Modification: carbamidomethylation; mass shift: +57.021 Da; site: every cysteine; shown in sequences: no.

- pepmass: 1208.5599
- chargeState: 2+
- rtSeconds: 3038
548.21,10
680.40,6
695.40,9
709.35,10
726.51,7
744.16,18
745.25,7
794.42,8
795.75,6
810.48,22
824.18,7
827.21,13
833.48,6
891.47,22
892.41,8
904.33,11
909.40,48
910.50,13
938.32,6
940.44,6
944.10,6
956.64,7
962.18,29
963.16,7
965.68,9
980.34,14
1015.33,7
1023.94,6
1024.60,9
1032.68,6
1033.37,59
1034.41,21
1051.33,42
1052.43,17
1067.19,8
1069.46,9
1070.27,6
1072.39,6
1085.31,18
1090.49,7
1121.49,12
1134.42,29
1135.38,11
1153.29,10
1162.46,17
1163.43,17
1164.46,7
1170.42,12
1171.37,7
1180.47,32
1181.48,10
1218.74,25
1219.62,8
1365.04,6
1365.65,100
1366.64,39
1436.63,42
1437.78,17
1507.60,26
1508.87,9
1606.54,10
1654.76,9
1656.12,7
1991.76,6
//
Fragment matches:
y6+ 709.35
b6-H2O+ 744.16
y7+ 810.48
y8-H2O+ or b7-H2O+ 891.47
y8+ 909.40
y8+ iso1 910.50
y17++ 965.68
b8+ 980.34
y9+ 1024.60
b9-H2O+ 1033.37
b9+ 1051.33
b9+ iso1 1052.43
y10+ 1121.49
a10+ 1170.42
b10-H2O+ 1180.47
b10-H2O+ iso1 1181.48
y11+ 1218.74
y11+ iso1 1219.62
y12+ 1365.65
y12+ iso1 1366.64
y13+ 1436.63
y13+ iso1 1437.78
b13+ or y14+ 1507.60
b14+ 1606.54
y15+ 1654.76
b18+ 1991.76
Possible peptides:
* EEIDQM[+15.9949]FAAFPPDVTGNLDYK (0.99)
Elemental formula: C108H158N24O37S
Matched intensity: 63%
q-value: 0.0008
Protein match: Myosin regulatory light chain 2, ventricular/cardiac muscle isoform (Myl2, P51667)
Position in protein: 133-153
Observed mass: 2415.105 Da
Residues the ladder does not order: E1-D4, Q5-M6, F7-A8, G16-L18, D19-K21

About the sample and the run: Sample species: Mus musculus. Digestion enzyme: trypsin. Acquisition: CID on LTQ Orbitrap Discovery. Fragment m/z values are accurate only to about 0.5.